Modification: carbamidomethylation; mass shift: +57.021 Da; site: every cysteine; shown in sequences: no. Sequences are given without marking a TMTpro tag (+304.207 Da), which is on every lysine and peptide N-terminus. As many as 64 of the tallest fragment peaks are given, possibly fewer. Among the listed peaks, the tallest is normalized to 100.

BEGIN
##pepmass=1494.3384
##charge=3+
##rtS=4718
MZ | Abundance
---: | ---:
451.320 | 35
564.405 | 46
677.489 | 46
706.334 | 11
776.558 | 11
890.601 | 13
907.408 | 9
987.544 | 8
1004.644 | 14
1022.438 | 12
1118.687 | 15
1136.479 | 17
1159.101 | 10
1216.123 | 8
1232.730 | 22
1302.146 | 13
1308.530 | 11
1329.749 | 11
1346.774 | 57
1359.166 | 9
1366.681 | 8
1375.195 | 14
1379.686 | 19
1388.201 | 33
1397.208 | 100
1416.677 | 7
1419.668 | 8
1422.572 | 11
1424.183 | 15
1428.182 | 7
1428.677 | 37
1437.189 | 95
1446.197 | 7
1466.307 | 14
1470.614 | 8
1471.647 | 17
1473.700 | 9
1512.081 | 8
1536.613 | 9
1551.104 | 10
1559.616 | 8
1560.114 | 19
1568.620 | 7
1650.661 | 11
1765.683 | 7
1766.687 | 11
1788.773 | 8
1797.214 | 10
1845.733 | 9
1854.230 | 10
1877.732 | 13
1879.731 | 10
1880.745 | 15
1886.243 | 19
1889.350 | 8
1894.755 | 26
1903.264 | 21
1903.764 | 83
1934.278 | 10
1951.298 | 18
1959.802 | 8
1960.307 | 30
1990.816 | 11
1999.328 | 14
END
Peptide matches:
  DNGDSNDNGDNNNDNGDNNDNGDNNIINNNNNVIIK | 99%
Mods: only the fixed ones
Molecular formula: C162[13C]14H276N56[15N]4O77
Precursor error: +1.3 ppm
Protein match: Dipeptidyl peptidase 1 (PF3D7_0404700, Q8I1Y2)
Protein positions: 857-892
Species: Plasmodium falciparum
Annotated peaks: 451.320: y1 | 564.405: y2 | 677.489: y3 | 706.334: b4 | 776.558: y4 | 890.601: y5 | 907.408: b6 | 1004.644: y6 | 1022.438: b7 | 1118.687: y7 | 1136.479: b8 | 1232.730: y8 | 1308.530: b10 | 1329.749: y9-NH3 | 1346.774: y9 | 1422.572: b11 | 1536.613: b12 | 1650.661: b13 | 1765.683: b14 | 1766.687: b14 M+1 | 1879.731: b15 | 1880.745: b15 M+1

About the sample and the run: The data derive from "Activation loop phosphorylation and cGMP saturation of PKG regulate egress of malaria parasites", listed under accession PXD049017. The sample under study is from Plasmodium falciparum 3D7. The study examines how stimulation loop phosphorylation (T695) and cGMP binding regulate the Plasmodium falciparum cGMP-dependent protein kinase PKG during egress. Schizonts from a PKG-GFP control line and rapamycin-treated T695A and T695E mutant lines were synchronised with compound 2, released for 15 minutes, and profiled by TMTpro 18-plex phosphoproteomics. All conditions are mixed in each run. Recorded for this sample: strain: 3D7; material: schizonts; treatment: compound 2 for 2 h then washout for 15 min; extract: phosphopeptides (SMOAC TiO2 and Fe-NTA), high pH reversed-phase fraction; tmt mix: PKG-GFP control, pkg T695A and pkg T695E lines (rapamycin treated), 3 biological x 2 technical replicates; fraction: 4. Proteins were digested with trypsin. Acquisition: CID on Orbitrap Eclipse.